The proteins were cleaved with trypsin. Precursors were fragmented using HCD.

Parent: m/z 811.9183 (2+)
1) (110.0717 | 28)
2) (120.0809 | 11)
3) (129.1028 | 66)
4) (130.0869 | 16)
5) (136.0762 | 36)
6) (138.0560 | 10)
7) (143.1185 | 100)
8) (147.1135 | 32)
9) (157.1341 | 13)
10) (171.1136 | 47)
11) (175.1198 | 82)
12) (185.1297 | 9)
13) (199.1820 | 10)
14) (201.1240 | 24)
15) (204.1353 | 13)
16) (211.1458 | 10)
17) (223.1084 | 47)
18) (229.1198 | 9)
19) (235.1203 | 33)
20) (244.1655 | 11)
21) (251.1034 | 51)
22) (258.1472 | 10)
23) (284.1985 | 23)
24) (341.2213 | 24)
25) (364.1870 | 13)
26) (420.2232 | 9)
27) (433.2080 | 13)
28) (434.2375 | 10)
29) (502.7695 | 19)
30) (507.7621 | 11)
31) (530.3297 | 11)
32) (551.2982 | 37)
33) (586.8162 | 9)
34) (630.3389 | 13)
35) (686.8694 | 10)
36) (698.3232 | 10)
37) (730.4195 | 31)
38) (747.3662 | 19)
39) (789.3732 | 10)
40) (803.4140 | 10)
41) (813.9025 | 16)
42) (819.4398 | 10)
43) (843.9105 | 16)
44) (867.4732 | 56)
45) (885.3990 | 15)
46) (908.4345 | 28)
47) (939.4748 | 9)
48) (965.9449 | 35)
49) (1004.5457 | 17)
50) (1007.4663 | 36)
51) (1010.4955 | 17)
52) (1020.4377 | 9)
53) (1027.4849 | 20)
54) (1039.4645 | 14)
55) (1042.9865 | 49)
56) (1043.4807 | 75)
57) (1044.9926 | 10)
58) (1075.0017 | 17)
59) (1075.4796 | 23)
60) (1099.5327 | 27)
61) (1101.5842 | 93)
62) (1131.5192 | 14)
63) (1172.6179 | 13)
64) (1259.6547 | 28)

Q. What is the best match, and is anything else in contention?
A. SYLSAPHHAELLER [0.99]

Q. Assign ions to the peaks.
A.
110.0717: imm(H)
136.0762: imm(Y)
175.1198: y1
201.1240: int LS
223.1084: a2
235.1203: int PH
251.1034: b2
364.1870: b3
433.2080: b4-H2O
434.2375: y7^2
502.7695: y8^2
530.3297: y4
551.2982: y9^2
586.8162: y10^2
630.3389: y11^2
686.8694: y12^2
730.4195: y6
803.4140: precursor-NH3^2
867.4732: y7
1004.5457: y8
1075.4796: b10-H2O
1101.5842: y9
1172.6179: y10
1259.6547: y11

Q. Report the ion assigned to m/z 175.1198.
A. m/z 175.1198 represents y1, namely the last residue (R), charge 1+.

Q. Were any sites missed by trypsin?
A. It has none.

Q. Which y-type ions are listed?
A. y1, y4, y6, y7, y8, y9, y10, y11 and y12.

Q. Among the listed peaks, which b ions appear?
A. b2 and b3.